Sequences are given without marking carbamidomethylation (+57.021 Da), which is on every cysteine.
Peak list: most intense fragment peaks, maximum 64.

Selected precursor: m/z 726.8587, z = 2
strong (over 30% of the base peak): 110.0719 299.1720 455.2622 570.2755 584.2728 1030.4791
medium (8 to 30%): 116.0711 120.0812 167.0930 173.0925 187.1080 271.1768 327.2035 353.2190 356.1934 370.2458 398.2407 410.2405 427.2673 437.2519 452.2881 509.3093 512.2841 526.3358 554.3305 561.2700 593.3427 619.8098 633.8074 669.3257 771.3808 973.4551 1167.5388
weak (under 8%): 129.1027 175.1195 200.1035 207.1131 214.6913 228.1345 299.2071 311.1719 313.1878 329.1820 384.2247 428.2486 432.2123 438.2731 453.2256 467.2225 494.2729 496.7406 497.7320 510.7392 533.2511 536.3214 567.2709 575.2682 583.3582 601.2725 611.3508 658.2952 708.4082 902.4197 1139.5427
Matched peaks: 116.0711 -> y1 +P, 187.1080 -> y2 +A, 601.2725 -> b6, 658.2952 -> b7 +G, 771.3808 -> b8 +L, 902.4197 -> b9 +M, 973.4551 -> b10 +A, 1030.4791 -> b11 +G, 1167.5388 -> b12 +H, 584.2728 -> b12²⁺, 633.8074 -> b13²⁺ +V, 669.3257 -> b14²⁺ +A, 575.2682 -> b12-H2O²⁺, 207.1131 -> a2, 1139.5427 -> a12, 110.0719 -> immonium H, 120.0812 -> immonium F
What it could be:
* FSGATHGLMAGHVAP [firm, 99%]
Monoisotopic mass: 1451.6980 Da | Precursor mass error: +3.4 ppm | Intensity explained: 37% | Backbone bonds with an ion: 9 of 14 | From protein: Dihydroxy-acid dehydratase (ilvD, A0A0S4KWP5) | Residues: 472-486 | Protein's organism: Candidatus Nitrospira | Precursor neutral mass: 1451.703 Da | Specificity: one end was not made by the enzyme

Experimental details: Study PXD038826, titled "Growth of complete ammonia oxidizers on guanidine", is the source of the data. Sampled organism(s): Candidatus Nitrospira inopinata. Cells lysed in urea/thiourea, reduced with DTT, alkylated with iodoacetamide, trypsin digested, desalted on C18 ZipTips; nanoLC-MS on Q Exactive HF, Orbitrap MS 350-1550 m/z at 120,000 resolution. Digested with trypsin. Fragment spectra were generated by HCD and measured on Q Exactive HF.